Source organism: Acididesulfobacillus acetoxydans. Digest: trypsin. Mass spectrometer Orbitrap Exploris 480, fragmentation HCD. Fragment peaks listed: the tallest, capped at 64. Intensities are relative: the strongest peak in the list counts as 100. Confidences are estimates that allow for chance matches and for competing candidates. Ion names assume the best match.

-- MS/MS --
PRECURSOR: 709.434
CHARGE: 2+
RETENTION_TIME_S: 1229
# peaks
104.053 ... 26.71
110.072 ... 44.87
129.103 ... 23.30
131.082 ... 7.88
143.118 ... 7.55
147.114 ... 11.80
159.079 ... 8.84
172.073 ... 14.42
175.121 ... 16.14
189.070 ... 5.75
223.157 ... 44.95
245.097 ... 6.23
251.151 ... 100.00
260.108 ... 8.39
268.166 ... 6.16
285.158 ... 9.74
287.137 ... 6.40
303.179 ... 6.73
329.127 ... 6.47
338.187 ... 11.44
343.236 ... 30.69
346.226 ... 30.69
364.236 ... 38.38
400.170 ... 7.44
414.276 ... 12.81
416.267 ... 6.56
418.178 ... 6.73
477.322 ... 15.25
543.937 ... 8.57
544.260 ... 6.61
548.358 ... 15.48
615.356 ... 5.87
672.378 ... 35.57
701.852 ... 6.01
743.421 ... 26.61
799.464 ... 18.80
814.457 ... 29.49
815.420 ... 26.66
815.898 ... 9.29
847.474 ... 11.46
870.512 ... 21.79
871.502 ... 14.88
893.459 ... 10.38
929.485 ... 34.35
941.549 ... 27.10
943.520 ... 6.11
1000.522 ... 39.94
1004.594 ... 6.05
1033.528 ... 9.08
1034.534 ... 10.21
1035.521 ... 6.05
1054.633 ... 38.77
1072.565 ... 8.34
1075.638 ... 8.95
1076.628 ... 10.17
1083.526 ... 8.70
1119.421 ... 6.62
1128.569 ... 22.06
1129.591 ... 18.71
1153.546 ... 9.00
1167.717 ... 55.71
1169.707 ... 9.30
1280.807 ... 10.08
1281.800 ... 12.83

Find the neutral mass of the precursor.
The value is 1416.853 Da, the product of (m/z − 1.00728) and 2.

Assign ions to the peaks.
110.072 (imm. H) | 129.103 (y1-H2O) | 147.114 (y1) | 223.157 (a2) | 251.151 (b2) | 268.166 (int(APV)) | 287.137 (int(AGGT)) | 343.236 (y3) | 346.226 (b3-H2O) | 364.236 (b3) | 414.276 (y4) | 477.322 (b4) | 548.358 (b5) | 799.464 (y9) | 870.512 (y10) | 941.549 (y11) | 1004.594 (b11) | 1054.633 (y12) | 1075.638 (b12) | 1167.717 (y13) | 1280.807 (y14) | 1281.800 (y14 M+1)

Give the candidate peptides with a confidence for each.
HLIIAAGGTGLAPVK
Confidence: very high
Likely also present: SAMGAADAAGQALGAR, 2+, precursor 709.35. Ions: 159.079 (b2) | 175.121 (y1) | 303.179 (y3) | 416.267 (y4) | 418.178 (b5) | 743.421 (y8) | 814.457 (y9) | 929.485 (y10) | 1000.522 (y11)